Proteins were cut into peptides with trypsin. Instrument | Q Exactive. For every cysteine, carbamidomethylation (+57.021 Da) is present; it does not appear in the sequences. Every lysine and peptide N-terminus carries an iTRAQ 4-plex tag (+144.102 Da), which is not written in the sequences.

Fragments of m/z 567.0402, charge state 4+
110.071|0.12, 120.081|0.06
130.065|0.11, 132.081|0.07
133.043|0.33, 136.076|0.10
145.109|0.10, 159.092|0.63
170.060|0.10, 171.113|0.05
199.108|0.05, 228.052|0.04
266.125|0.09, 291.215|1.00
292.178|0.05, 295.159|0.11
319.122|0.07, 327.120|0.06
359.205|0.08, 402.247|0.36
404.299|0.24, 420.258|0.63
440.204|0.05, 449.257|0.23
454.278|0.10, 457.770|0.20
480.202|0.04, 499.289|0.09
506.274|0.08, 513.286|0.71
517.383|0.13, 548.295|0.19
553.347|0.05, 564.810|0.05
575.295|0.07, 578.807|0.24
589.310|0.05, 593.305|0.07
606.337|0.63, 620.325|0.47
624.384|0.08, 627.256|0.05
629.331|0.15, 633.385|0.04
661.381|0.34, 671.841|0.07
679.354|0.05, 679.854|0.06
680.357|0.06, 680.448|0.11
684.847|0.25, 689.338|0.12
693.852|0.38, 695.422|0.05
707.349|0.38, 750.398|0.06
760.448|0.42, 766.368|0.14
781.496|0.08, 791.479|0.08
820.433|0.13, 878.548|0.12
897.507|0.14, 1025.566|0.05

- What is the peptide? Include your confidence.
  FQQLVHQMTELCWEK (prob. 0.99)

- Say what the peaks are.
  291.215 (y1+) | 420.258 (y2+) | 606.337 (y3+) | 766.368 (y4+) | 292.178 (b1+) | 548.295 (b3+) | 661.381 (b4+) | 760.448 (b5+) | 897.507 (b6+) | 449.257 (b6++) | 1025.566 (b7+) | 513.286 (b7++) | 578.807 (b8++) | 629.331 (b9++) | 693.852 (b10++) | 750.398 (b11++) | 402.247 (y2-H2O+) | 589.310 (y3-NH3+) | 295.159 (y3-NH3++) | 620.325 (b9-H2O++) | 684.847 (b10-H2O++) | 633.385 (a4+) | 266.125 (internal HQ) | 110.071 (imm. H) | 120.081 (imm. F) | 133.043 (imm. C(cam)) | 159.092 (imm. W) | 145.109 (tag ion)

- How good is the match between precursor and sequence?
  Referenced to the computed m/z of 567.0404, the error is -0.4 ppm.

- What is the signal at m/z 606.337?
  The peak at m/z 606.337 comes from y3+, that is, the last 3 residues (WEK), charge 1+.

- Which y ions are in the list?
  y1, y2, y3 and y4.